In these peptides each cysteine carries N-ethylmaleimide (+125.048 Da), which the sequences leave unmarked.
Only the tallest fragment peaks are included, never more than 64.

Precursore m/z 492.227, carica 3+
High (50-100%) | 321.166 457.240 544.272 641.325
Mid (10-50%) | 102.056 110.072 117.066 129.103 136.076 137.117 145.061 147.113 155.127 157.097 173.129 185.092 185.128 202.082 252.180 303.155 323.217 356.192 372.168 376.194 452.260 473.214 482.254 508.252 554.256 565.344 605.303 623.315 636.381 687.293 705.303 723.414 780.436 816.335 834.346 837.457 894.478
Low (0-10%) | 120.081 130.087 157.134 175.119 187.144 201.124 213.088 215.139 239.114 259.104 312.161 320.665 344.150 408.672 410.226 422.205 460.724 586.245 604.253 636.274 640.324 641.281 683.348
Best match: YAHTMTEPSTGNR[Label:13C(6)15N(4)]
Confidence: very strong, 99%
Modified residues: a heavy SILAC label on R13 | Theoretical neutral mass: 1473.6546 Da | Intensity explained: 52% | Bond coverage: 9 of 12 | Source protein: Actin-histidine N-methyltransferase (Setd3, Q9W3U1) | Residues: 257-269 | Species: Drosophila melanogaster | Observed mass: 1473.659 Da | Order taken from the database: Y1-H3, G11-N12
Peak assignments:
ion	m/z
y6²⁺	321.166
y6	641.325
y5	544.272
y4	457.240
y3	356.192
immonium E	102.056
immonium Y	136.076
immonium H	110.072
b6-H2O	687.293
b7	834.346
y6-H2O	623.315
b7-H2O	816.335
b6	705.303
internal PS	185.092
b4	473.214
b3	372.168
y1	185.128
internal PS-CO	157.097
b7-H2O²⁺	408.672
y6-H2O²⁺	312.161
b5	604.253
internal HT	239.114
b6-H2O²⁺	344.150
b5-H2O	586.245

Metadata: The sample material stems from Drosophila melanogaster. Proteins were subjected to digestion with trypsin. Instrument used: Q Exactive Plus. Fragmentation used: HCD.